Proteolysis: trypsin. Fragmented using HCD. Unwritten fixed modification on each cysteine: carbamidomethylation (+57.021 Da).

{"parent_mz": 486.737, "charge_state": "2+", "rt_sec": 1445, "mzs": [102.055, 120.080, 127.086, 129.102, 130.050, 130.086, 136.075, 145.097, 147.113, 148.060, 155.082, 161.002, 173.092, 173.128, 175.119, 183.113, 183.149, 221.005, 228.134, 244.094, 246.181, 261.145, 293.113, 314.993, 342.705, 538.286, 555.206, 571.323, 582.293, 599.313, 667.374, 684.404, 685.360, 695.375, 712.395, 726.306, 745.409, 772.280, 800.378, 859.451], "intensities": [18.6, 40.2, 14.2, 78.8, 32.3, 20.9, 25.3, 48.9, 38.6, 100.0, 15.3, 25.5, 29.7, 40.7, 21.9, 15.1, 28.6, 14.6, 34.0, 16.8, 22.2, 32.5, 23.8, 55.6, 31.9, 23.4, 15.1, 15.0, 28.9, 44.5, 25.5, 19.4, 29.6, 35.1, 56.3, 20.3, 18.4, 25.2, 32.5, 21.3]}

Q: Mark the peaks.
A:
* 147.11 = y1 +K
* 246.18 = y2 +V
* 538.29 = y4 +YE
* 685.36 = y5 +F
* 800.38 = y6 +D
* 173.09 = b2 +AT
* 129.10 = y1-H2O
* 130.09 = y1-NH3
* 155.08 = b2-H2O
* 145.10 = a2
* 555.21 = int DFYE
* 102.06 = imm E
* 120.08 = imm F
* 136.08 = imm Y

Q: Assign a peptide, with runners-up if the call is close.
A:
1. ATDFYEVK (very strong)

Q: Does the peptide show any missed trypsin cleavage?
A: None present.

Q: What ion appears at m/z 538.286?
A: For m/z 538.286, the assignment is y4: the last 4 residues (YEVK), charge 1+.

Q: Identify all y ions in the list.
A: y1, y2, y4, y5 and y6.

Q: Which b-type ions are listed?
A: b2.